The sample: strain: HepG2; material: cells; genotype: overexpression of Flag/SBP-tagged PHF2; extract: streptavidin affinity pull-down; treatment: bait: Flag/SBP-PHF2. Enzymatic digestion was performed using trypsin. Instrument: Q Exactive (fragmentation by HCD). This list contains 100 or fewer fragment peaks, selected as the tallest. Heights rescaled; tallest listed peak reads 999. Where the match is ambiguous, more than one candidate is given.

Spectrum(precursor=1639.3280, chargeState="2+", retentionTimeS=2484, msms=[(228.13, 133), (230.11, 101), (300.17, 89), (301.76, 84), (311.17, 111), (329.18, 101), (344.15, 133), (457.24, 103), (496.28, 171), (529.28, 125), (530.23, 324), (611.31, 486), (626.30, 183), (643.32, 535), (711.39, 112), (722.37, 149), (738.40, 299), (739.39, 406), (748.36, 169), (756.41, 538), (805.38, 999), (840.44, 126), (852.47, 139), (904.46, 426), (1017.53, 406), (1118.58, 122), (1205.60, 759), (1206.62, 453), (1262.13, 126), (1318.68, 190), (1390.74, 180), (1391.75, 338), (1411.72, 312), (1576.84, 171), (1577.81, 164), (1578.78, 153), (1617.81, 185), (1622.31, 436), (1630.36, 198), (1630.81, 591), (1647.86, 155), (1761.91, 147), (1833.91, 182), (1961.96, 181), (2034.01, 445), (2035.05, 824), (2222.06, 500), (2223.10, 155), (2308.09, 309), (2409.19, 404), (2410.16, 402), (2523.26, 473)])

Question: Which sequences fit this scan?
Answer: INTQWLLTSGTTEANAWK(cam)STLVGHDTFTK (good)

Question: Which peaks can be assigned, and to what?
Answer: 496.28 -> y(4) | 611.31 -> y(5) | 748.36 -> y(6) | 805.38 -> y(7) | 904.46 -> y(8) | 1017.53 -> y(9) | 1118.58 -> y(10) | 1205.60 -> y(11) | 1390.74 -> y(12) | 1576.84 -> y(13) | 1647.86 -> y(14) | 1761.91 -> y(15) | 1961.96 -> y(17) | 2308.09 -> y(21) | 2409.19 -> y(22) | 228.13 -> b(2) | 329.18 -> b(3) | 457.24 -> b(4) | 643.32 -> b(5) | 756.41 -> b(6) | 1630.81 -> b(15) | 311.17 -> b(3)-H2O | 626.30 -> b(5)-NH3 | 738.40 -> b(6)-H2O | 739.39 -> b(6)-NH3 | 852.47 -> b(7)-NH3 | 230.11 -> internal TQ | 300.17 -> internal WL | 529.28 -> internal TQWL | 530.23 -> internal NTQW

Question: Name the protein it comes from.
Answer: Streptavidin (P22629, Streptomyces avidinii), residues 128 to 156.